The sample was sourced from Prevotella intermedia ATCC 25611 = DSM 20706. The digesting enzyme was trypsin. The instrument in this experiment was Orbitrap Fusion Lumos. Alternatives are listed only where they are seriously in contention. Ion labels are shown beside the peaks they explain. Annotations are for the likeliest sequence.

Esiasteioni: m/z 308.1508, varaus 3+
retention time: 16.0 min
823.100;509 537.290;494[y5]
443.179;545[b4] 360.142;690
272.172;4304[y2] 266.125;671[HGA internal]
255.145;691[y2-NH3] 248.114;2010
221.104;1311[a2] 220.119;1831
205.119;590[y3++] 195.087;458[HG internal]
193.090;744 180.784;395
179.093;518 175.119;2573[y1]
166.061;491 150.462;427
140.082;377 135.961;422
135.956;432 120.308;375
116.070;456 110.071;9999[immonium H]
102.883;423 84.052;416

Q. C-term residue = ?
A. Arginine, R.

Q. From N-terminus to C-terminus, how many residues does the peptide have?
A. A total of 8 residues.

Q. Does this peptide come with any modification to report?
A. Yes, the peptide has cyclisation to pyroglutamate on the N-terminus.

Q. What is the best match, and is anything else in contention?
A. [Gln->pyro-Glu]-QHHGAHPR
P(correct): 99%
Other possibilities: none in contention

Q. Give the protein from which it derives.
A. Formimidoyltransferase-cyclodeaminase (PI172_0874, A0AAD1F717), residues 90 to 97; it is shared, with other genes numbering 2.

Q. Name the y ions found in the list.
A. y1, y2, y3 and y5.